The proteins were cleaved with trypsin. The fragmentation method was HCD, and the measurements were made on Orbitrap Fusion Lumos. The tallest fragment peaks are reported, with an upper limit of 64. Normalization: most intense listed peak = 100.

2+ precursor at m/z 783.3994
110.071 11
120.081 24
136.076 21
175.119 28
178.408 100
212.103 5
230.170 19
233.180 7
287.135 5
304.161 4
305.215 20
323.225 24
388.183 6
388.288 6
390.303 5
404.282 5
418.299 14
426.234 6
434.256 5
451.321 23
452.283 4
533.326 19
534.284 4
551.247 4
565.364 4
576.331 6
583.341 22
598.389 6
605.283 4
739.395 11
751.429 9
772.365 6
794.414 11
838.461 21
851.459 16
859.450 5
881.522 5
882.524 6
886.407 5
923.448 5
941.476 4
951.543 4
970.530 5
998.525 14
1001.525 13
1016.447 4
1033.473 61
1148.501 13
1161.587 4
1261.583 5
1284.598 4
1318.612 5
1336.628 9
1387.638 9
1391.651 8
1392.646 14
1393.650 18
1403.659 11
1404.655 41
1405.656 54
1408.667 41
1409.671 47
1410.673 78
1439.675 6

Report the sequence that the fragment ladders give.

With m/z 783.3994 and charge 2+, the precursor has a neutral mass of 1564.784 Da.

The y series goes from the C-terminus, and its starting value is water plus a proton (19.018):
y1 175.119: +156.101 = R
y2 304.161: +129.042 = E
y 772.365: +468.204 = a gap (residues unknown)
y 886.407: +114.042 = N
y 1033.473: +147.066 = F
y 1148.501: +115.028 = D
MH+ - last y ion: 417.29 = L/I with the terminal +304.21

b ladder as read from the N-terminus, with a proton (1.007) as the base:
b1 418.299: +417.292 = L/I with the terminal +304.21
b2 533.326: +115.027 = D
b 851.459: +318.133 = a gap (residues unknown)
b 998.525: +147.066 = F
b 1161.587: +163.062 = Y
Step from the final b ion to the whole peptide (MH+ - H2O): 386.19 = a gap (residues unknown)

Joining the ladders at b 851.459 and y 772.365: 57.03 = G
Joining the ladders at b 1161.587 and y 304.161: 101.05 = T

The assignment is (tmtpro)-LDFNGFYTER, and calculation gives its mass as 1564.785 Da. Caveat: nothing in these steps tells L from I.

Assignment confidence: 0.99
Assigned peaks: 120.081 -> F immonium; 136.076 -> Y immonium; 175.119 -> y1; 287.135 -> y2-NH3; 304.161 -> y2; 305.215 -> tag ion; 388.183 -> y3-NH3; 390.303 -> a1; 418.299 -> b1; 533.326 -> b2; 551.247 -> y4-NH3; 772.365 -> y6; 851.459 -> b5; 886.407 -> y7; 970.530 -> a6; 998.525 -> b6; 1016.447 -> y8-NH3; 1033.473 -> y8; 1148.501 -> y9; 1161.587 -> b7